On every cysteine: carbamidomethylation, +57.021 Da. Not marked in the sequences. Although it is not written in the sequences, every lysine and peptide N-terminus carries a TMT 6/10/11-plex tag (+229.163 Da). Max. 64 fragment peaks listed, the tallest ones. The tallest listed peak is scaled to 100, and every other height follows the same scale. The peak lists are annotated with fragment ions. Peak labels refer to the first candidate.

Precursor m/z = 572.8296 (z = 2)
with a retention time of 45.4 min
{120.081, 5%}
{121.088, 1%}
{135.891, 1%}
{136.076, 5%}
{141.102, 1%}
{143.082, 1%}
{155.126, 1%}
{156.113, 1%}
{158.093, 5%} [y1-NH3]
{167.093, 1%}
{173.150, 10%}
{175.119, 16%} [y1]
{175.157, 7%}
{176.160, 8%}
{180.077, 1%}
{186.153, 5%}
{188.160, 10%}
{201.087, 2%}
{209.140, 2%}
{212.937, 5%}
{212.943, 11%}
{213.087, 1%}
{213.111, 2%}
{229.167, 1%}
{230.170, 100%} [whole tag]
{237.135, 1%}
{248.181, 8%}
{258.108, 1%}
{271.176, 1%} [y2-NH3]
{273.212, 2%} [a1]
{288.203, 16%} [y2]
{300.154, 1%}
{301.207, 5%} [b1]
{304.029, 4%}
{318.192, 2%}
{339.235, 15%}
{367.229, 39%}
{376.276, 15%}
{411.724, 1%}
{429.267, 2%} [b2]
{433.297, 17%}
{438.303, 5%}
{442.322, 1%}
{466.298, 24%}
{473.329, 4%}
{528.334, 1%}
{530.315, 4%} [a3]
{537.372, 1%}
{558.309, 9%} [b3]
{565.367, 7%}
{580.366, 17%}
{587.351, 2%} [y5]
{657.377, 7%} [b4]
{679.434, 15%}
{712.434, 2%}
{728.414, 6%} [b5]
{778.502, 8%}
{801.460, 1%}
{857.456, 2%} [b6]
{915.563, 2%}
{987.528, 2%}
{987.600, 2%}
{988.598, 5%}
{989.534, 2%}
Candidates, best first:
- AQEVAELR (0.99)
Modifications: only the fixed ones; Formula: C46[13C]4H86N13[15N]O16; Monoisotopic mass: 1143.6451 Da; Precursor error: -0.4 ppm; Explained intensity: 38%; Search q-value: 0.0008; Source protein: CAP-Gly domain-containing linker protein 1 (Clip1, Q922J3); Neutral mass: 1143.645 Da

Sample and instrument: Source organism: Mus musculus. Recorded for this sample: material: liver. Proteolysis was carried out with trypsin. For these measurements the instrument was Q Exactive HF.